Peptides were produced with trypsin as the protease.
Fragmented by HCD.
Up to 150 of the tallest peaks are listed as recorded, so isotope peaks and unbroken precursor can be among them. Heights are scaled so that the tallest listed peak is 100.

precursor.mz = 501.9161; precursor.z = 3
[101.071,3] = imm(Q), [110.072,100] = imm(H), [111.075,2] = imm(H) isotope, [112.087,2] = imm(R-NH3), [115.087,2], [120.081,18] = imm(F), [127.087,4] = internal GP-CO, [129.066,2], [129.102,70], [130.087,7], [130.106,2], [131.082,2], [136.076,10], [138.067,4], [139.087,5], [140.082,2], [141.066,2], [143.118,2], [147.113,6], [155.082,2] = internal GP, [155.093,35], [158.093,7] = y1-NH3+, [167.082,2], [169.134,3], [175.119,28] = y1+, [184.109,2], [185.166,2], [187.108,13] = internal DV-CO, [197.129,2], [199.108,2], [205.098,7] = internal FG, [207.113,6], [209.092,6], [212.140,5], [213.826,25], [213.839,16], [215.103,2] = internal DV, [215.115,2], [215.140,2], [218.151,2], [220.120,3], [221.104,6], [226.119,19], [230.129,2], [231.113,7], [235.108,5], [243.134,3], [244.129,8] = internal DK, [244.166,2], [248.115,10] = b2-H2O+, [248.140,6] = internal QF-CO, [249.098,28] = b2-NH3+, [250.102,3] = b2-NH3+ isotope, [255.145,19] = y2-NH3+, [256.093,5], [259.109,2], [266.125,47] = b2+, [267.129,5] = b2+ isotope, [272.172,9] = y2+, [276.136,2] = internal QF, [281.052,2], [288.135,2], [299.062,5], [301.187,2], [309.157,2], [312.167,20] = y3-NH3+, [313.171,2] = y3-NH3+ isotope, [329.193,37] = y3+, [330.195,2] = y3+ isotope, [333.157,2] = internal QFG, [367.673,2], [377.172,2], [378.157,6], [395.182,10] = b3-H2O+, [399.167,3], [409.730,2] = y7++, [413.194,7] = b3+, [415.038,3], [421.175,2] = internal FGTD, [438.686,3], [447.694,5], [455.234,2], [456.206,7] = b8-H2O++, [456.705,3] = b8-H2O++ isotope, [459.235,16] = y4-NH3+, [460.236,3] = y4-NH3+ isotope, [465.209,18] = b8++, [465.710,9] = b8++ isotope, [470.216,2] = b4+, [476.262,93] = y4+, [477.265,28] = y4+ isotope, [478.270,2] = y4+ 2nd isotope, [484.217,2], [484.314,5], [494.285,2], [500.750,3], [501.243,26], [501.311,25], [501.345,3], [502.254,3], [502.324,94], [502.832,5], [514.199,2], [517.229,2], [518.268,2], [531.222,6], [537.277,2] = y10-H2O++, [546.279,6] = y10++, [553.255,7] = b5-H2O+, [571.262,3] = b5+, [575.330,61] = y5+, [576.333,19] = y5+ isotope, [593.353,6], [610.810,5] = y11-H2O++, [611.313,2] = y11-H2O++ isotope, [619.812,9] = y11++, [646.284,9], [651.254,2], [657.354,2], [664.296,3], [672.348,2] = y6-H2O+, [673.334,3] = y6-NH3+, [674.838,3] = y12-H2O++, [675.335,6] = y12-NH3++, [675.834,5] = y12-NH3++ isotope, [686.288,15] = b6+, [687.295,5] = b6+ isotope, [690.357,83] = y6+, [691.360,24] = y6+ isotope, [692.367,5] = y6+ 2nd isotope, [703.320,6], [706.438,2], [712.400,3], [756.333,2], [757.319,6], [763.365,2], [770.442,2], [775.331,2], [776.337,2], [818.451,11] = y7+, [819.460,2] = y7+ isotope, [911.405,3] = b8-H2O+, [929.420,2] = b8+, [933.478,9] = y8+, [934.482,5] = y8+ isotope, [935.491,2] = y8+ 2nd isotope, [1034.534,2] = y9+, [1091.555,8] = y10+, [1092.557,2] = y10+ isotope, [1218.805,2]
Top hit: HQFGTDKDVFGPR
Match probability: 99%
Calculated monoisotopic mass: 1502.7266 Da; Mass error: -0.1 ppm; Intensity explained: 62%; Backbone bonds with an ion: 11 of 12; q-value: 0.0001; Taxon: Homo sapiens; Precursor neutral mass: 1502.726 Da